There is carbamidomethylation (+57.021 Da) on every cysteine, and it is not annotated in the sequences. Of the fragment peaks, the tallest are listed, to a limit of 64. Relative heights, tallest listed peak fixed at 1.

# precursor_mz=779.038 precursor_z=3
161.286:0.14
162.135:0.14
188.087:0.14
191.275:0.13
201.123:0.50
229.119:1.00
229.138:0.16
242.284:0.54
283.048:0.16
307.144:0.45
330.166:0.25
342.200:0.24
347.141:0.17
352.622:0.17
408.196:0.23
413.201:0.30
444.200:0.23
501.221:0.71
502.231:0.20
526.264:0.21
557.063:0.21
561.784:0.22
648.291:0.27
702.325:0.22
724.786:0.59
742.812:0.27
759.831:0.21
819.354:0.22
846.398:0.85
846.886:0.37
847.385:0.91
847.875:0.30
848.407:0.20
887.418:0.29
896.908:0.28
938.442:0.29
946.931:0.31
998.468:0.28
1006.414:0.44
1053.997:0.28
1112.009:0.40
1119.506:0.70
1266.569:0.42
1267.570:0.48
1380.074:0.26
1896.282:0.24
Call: IDLTTVGTMHFLCPTFGHCK [high, 99%]
Monoisotopic mass: 2334.0959 Da
Intensity explained: 53%
Cleavages seen: 13 of 19
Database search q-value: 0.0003
What each peak is:
y2: 307.144
y3: 444.200
y4: 501.221
y5: 648.291
y7: 846.398
y8: 1006.414
y9: 1119.506
y10: 1266.569
y11++: 702.325
y14++: 846.886
y16++: 946.931
y18++: 1053.997
b2: 229.119
b3: 342.200
y15-H2O++: 887.418
b10-H2O++: 526.264
a2: 201.123
internal DLT: 330.166
y10 M+1: 1267.570

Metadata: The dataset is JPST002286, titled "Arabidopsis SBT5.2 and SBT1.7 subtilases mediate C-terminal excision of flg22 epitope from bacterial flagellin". Experimental condition: organism: Arabidopsis thaliana; strain: Columbia; material: native 2D gel piece of submerged culture medium; genotype: wild type; medium: B5 liquid medium with 1% sucrose; extract: in-gel Lys-C/trypsin digest; in-gel activity: highest active spot. Proteolysis: trypsin. The instrument in this experiment was Q Exactive; ions were fragmented by HCD.